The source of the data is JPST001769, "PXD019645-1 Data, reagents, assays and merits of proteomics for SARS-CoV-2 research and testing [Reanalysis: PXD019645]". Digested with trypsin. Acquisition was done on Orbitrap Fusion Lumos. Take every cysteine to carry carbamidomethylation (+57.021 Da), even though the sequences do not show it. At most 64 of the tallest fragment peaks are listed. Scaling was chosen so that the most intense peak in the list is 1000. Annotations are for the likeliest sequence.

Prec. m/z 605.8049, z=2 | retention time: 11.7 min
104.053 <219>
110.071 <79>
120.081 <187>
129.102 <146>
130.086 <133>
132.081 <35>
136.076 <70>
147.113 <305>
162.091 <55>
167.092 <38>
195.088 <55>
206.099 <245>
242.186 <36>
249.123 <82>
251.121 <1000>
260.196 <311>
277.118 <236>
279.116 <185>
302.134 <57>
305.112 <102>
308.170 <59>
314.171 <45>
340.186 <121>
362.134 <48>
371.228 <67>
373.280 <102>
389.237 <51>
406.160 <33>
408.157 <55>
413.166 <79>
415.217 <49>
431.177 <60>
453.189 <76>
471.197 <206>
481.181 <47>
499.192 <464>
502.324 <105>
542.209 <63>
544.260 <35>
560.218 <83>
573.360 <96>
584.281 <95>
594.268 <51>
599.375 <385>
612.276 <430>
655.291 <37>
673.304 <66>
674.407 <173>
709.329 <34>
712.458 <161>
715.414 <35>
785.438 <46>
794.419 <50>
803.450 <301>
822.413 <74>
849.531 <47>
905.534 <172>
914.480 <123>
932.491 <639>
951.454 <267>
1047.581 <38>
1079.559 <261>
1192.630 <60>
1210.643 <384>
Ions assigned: 104.053 = M immonium, 120.081 = F immonium, 129.102 = y1-H2O, 130.086 = y1-NH3, 147.113 = y1, 242.186 = y2-H2O, 249.123 = internal-FE-CO, 251.121 = a2, 260.196 = y2, 277.118 = internal-FE, 279.116 = b2, 302.134 = internal-ETA, 314.171 = internal-AEL, 373.280 = y3, 406.160 = internal-FEE, 408.157 = b3, 415.217 = internal-TAEL, 431.177 = internal-EETA, 502.324 = y4, 573.360 = y5, 674.407 = y6, 785.438 = y7-H2O, 803.450 = y7, 914.480 = y8-H2O, 932.491 = y8, 1079.559 = y9
Best hit: MFEETAELLK (99%)
PTMs: none | Chemical formula: C54H87N11O18S | Monoisotopic mass: 1209.5951 Da | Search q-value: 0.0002 | Observed mass: 1209.595 Da | Order taken from the database: none